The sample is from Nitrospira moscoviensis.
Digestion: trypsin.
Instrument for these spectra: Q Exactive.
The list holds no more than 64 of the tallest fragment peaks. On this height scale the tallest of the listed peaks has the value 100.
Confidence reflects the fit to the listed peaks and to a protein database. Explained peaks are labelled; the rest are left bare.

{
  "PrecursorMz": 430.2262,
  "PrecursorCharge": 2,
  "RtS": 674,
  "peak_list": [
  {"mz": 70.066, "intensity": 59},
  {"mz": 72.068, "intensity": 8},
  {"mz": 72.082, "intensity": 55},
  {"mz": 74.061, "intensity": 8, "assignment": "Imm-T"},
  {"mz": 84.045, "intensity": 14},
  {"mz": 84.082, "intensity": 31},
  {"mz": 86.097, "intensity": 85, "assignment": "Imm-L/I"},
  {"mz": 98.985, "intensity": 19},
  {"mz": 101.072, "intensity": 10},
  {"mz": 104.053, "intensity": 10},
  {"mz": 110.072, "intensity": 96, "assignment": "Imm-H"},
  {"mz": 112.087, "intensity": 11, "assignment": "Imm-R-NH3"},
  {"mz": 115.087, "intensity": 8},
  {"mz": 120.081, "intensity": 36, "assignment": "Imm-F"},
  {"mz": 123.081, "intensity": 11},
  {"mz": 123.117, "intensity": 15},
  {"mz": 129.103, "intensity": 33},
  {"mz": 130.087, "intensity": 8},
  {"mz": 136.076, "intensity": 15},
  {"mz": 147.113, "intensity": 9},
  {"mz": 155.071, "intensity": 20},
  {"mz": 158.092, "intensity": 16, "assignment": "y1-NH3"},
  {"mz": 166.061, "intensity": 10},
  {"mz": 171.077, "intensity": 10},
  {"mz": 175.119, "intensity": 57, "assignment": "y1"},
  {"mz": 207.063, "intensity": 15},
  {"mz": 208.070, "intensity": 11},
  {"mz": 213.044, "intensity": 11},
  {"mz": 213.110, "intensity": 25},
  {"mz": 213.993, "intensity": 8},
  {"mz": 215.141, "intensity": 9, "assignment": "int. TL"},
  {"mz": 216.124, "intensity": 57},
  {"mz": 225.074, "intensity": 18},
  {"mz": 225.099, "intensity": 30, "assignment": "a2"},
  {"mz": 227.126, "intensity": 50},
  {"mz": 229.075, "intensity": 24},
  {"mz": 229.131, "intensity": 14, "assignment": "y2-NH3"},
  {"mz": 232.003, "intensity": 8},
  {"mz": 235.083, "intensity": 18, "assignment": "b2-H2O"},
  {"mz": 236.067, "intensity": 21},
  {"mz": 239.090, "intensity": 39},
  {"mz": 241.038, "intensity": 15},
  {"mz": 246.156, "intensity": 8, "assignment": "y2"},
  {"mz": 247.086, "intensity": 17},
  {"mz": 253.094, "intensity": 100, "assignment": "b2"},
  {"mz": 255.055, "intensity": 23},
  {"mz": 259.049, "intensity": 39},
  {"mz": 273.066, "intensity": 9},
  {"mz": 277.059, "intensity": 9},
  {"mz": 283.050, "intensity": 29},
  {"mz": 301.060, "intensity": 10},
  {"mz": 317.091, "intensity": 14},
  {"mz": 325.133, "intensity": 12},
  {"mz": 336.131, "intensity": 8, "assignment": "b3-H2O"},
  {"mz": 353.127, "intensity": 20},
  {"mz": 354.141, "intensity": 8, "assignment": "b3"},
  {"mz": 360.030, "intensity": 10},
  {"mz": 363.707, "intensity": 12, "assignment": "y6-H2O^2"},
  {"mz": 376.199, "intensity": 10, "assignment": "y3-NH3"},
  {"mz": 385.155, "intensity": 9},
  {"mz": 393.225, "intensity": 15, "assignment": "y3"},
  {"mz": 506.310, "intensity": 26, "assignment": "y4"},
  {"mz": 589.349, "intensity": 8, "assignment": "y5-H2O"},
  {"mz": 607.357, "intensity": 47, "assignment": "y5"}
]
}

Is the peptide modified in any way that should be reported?
No.

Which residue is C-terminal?
R (arginine).

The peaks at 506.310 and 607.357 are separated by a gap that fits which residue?
Peak-to-peak difference 101.047; matches threonine (T), residue mass 101.048.

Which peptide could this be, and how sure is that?
DHTLFAR, 99%

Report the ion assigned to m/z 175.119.
What appears at m/z 175.119 is y1, namely the last residue (R), charge 1+.

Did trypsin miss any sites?
Count: 0.